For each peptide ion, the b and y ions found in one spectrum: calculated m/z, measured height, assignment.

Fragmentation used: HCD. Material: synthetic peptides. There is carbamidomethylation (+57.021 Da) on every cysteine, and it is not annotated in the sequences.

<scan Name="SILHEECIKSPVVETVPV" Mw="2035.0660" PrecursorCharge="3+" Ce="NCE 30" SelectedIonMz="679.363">
<moz>201.123 215.139 314.207 451.266 580.309 599.300 647.827 697.361 709.352 746.895 811.416 861.940 869.382 911.474 982.466 1110.561 1197.593 1393.714</moz>
<h>3 100 1 4 4 2 2 8 4 5 3 4 5 1 10 3 3 1</h>
<ion>"b_2" "y_2" "y_3" "b_4" "b_5" "b_10++" "b_11++" "b_12++" "b_6" "b_13++" "b_14++" "y_15++" "b_7" "b_16++" "b_8" "b_9" "b_10" "b_12"</ion>
</scan>

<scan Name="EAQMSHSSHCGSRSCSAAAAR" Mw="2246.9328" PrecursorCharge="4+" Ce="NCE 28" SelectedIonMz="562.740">
<moz>175.119 201.087 317.193 329.146 388.230 418.521 459.267 464.207 493.218 498.204 522.228 547.262 567.915 596.925 627.277 640.605 683.292 695.807 706.971 739.323 782.839</moz>
<h>6 13 3 9 6 6 3 10 7 8 23 41 40 90 52 100 60 5 17 6 13</h>
<ion>"y_1" "b_2" "y_3" "b_3" "y_4" "y_12+++" "y_5" "y_13+++" "y_14+++" "b_9++" "y_15+++" "y_11++" "y_16+++" "y_17+++" "y_12++" "y_18+++" "y_19+++" "y_13++" "y_20+++" "y_14++" "y_15++"</ion>
</scan>

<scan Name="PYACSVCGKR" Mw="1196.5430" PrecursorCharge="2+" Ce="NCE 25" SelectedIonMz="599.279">
<moz>175.119 261.123 303.214 332.160 360.235 433.702 469.221 492.191 520.266 550.752 579.223 619.334 678.292 706.366 838.322 866.397 937.434 1023.439 1100.498</moz>
<h>19 47 1 34 8 4 38 13 15 52 5 9 4 29 3 44 100 12 20</h>
<ion>"y_1" "b_2" "y_2" "b_3" "y_3" "y_7++" "y_8++" "b_4" "y_4" "y_9++" "b_5" "y_5" "b_6" "y_6" "b_7" "y_7" "y_8" "b_9" "y_9"</ion>
</scan>

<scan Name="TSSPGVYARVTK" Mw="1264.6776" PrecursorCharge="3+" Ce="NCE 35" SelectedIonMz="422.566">
<moz>147.113 189.087 248.160 347.229 369.219 418.753 447.264 495.790 503.330 539.306 560.293 574.367 737.430 836.499 893.520 990.573</moz>
<h>23 25 9 3 14 11 33 100 4 18 4 24 77 17 60 6</h>
<ion>"y_1" "b_2" "y_2" "y_3" "y_6++" "y_7++" "y_8++" "y_9++" "y_4" "y_10++" "b_11++" "y_5" "y_6" "y_7" "y_8" "y_9"</ion>
</scan>

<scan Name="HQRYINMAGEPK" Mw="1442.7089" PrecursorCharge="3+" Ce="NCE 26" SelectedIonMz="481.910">
<moz>147.113 244.166 266.125 293.148 349.690 406.712 422.226 430.230 472.232 501.267 507.751 536.261 585.289 589.803 600.783 632.307 653.832 698.373 746.350 812.416 943.457 1014.494 1071.515</moz>
<h>10 85 2 4 4 20 1 7 26 7 21 42 2 10 100 5 42 4 6 4 1 2 2</h>
<ion>"y_1" "y_2" "b_2" "b_4++" "b_5++" "b_6++" "b_3" "y_4" "b_7++" "y_5" "b_8++" "b_9++" "b_4" "y_10++" "b_10++" "y_6" "y_11++" "b_5" "y_7" "b_6" "b_7" "b_8" "b_9"</ion>
</scan>